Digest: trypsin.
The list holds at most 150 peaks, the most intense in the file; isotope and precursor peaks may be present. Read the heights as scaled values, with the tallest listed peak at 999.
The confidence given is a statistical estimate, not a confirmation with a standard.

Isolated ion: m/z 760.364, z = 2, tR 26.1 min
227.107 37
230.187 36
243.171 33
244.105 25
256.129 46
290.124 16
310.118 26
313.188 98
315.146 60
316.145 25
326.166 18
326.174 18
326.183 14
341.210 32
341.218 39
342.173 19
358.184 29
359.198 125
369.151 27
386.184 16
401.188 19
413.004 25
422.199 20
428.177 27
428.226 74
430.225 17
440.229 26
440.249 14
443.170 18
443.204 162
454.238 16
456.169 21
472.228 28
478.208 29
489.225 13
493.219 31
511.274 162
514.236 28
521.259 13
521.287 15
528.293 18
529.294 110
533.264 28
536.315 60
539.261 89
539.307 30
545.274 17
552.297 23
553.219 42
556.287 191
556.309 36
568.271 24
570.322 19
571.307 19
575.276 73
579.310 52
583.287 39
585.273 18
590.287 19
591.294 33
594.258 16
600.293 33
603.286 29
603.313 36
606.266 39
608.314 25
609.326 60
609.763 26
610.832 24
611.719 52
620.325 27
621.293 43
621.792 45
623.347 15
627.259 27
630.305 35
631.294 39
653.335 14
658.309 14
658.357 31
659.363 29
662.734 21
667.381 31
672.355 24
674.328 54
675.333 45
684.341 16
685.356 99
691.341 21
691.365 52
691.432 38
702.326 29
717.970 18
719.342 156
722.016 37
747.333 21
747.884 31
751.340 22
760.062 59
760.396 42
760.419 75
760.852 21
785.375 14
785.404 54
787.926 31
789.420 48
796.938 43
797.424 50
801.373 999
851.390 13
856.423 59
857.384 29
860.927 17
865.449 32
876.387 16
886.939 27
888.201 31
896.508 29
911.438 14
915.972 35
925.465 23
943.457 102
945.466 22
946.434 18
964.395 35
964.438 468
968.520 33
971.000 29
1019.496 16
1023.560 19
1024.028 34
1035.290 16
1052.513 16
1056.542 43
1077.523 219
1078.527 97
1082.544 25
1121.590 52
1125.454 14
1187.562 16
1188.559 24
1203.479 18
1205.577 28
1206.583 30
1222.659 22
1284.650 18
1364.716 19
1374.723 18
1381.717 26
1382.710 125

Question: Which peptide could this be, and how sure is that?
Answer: GWAQLYPETDPSR
Confidence: 99%

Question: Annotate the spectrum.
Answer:
- 244.105: b2
- 313.188: int. AQL
- 315.146: b3
- 342.173: y3-NH3
- 359.198: y3
- 386.184: int. WAQ
- 401.188: y7++
- 443.204: b4
- 528.293: a5
- 539.261: y9++
- 556.287: b5
- 575.276: y5
- 603.286: y10++
- 627.259: int. PETDPS
- 630.305: y11-NH3++
- 702.326: b6-NH3
- 719.342: b6
- 801.373: y7
- 946.434: y8-H2O
- 964.438: y8
- 1077.523: y9
- 1078.527: y9 isotope
- 1187.562: y10-H2O
- 1188.559: y10-NH3
- 1205.577: y10
- 1206.583: y10 isotope
Probable second peptide in the scan: IVQSQEPLPEVLSANTGAGTHK/3 at m/z 759.40, with b3 341.218, b5 556.309, y9 856.423, y10 943.457, y11 1056.542, y13 1284.650